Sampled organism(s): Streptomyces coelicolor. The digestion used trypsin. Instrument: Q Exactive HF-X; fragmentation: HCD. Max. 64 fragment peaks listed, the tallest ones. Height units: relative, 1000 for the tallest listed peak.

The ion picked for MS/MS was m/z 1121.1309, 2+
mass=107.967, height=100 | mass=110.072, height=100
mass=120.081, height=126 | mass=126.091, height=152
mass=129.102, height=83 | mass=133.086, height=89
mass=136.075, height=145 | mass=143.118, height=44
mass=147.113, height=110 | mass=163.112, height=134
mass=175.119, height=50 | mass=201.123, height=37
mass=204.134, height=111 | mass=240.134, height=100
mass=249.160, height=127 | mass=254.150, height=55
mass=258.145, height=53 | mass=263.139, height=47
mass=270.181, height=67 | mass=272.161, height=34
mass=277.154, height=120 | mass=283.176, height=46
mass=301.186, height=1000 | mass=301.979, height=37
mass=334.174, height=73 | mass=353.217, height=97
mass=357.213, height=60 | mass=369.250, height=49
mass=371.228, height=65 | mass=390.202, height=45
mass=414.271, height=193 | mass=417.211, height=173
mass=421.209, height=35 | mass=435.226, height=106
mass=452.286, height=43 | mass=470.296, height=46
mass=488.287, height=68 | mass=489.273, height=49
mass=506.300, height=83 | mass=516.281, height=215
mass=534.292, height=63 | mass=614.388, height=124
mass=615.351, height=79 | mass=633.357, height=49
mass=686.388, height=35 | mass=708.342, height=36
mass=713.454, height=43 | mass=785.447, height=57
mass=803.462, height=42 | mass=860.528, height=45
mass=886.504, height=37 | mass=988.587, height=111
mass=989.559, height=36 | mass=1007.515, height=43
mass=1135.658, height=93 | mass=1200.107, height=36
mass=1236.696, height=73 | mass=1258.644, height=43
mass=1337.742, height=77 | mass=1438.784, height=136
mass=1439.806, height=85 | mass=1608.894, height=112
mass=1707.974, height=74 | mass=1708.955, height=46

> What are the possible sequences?
YLGTVVK(ac)TTTFGAFVSLLPGK
Chance of being right: 99%
Also possible: none close

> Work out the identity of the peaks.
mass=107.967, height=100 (unassigned) | mass=110.072, height=100 (unassigned)
mass=120.081, height=126 (imm(F)) | mass=126.091, height=152 (imm(K(ac)-NH3))
mass=129.102, height=83 (y1-H2O) | mass=133.086, height=89 (unassigned)
mass=136.075, height=145 (imm(Y)) | mass=143.118, height=44 (imm(K(ac)))
mass=147.113, height=110 (y1) | mass=163.112, height=134 (unassigned)
mass=175.119, height=50 (unassigned) | mass=201.123, height=37 (internal TV)
mass=204.134, height=111 (y2) | mass=240.134, height=100 (internal GTV-H2O)
mass=249.160, height=127 (a2) | mass=254.150, height=55 (internal K(ac)T-H2O)
mass=258.145, height=53 (internal GTV) | mass=263.139, height=47 (unassigned)
mass=270.181, height=67 (internal VK(ac)) | mass=272.161, height=34 (internal K(ac)T)
mass=277.154, height=120 (b2) | mass=283.176, height=46 (y3-H2O)
mass=301.186, height=1000 (y3) | mass=301.979, height=37 (unassigned)
mass=334.174, height=73 (b3) | mass=353.217, height=97 (internal VK(ac)T-H2O)
mass=357.213, height=60 (internal GTVV) | mass=369.250, height=49 (internal VVK(ac))
mass=371.228, height=65 (internal VK(ac)T) | mass=390.202, height=45 (unassigned)
mass=414.271, height=193 (y4) | mass=417.211, height=173 (b4-H2O)
mass=421.209, height=35 (unassigned) | mass=435.226, height=106 (b4)
mass=452.286, height=43 (unassigned) | mass=470.296, height=46 (internal TVVK(ac))
mass=488.287, height=68 (unassigned) | mass=489.273, height=49 (unassigned)
mass=506.300, height=83 (a5) | mass=516.281, height=215 (b5-H2O)
mass=534.292, height=63 (b5) | mass=614.388, height=124 (y6)
mass=615.351, height=79 (b6-H2O) | mass=633.357, height=49 (b6)
mass=686.388, height=35 (unassigned) | mass=708.342, height=36 (unassigned)
mass=713.454, height=43 (y7) | mass=785.447, height=57 (b7-H2O)
mass=803.462, height=42 (b7) | mass=860.528, height=45 (y8)
mass=886.504, height=37 (b8-H2O) | mass=988.587, height=111 (y10)
mass=989.559, height=36 (unassigned) | mass=1007.515, height=43 (unassigned)
mass=1135.658, height=93 (y11) | mass=1200.107, height=36 (unassigned)
mass=1236.696, height=73 (y12) | mass=1258.644, height=43 (unassigned)
mass=1337.742, height=77 (y13) | mass=1438.784, height=136 (y14)
mass=1439.806, height=85 (unassigned) | mass=1608.894, height=112 (y15)
mass=1707.974, height=74 (y16) | mass=1708.955, height=46 (unassigned)